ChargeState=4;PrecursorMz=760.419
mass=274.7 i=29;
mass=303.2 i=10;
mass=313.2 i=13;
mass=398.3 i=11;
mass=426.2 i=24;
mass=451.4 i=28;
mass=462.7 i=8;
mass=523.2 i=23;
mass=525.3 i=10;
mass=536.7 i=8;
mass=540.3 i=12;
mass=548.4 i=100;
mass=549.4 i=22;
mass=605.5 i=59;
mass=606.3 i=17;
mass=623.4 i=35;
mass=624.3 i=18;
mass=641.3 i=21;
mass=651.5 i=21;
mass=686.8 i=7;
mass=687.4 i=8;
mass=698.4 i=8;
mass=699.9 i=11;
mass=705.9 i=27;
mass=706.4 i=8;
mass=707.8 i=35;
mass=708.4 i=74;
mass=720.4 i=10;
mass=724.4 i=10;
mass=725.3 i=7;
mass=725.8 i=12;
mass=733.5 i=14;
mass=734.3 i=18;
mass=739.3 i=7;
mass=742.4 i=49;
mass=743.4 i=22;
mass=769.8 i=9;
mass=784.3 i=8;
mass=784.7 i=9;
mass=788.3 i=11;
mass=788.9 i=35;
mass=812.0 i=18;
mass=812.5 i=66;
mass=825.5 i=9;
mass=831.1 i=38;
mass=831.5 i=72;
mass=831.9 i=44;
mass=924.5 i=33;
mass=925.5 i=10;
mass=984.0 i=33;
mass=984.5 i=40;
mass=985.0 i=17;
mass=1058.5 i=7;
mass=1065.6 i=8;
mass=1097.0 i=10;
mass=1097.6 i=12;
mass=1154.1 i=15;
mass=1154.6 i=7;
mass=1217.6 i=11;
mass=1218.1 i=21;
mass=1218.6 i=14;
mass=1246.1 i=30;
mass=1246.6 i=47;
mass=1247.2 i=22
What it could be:
  [TMTpro]-IEIYTPPYLYHGSQPELGAGPK[TMTpro] - 0.99
PTMs: a TMTpro tag on the N-terminus and a TMTpro tag on K22
Theoretical neutral mass: 3037.6410 Da
Cleavages seen: 8 of 21
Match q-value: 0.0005
Precursor neutral mass: 3037.647 Da
Stretches of unproven order: I1-E2, I3-T5, P6-Q14, P15-E16, G18-A19
Peak annotations:
451.4	y1
548.4	y2
605.5	y3
303.2	y3++
733.5	y5
1058.5	y17++
705.9	y17+++
831.9	y20+++
924.5	b5
462.7	b5++
984.0	b14++
1097.0	b16++
1218.1	b19++
1246.1	b20++
641.3	y15+++ or b8++
549.4	y2 M+1
606.3	y3 M+1
925.5	b5 M+1

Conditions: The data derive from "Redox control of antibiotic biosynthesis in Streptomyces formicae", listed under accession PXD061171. The biological material was derived from Streptomyces formicae. The sample: material: whole-cell biomass; medium: SFM agar; time: 5 days growth. Protein cleavage by trypsin. The peptide ions were fragmented by CID; the mass spectrometer was Orbitrap Eclipse. Fragment tolerance: 0.5 m/z.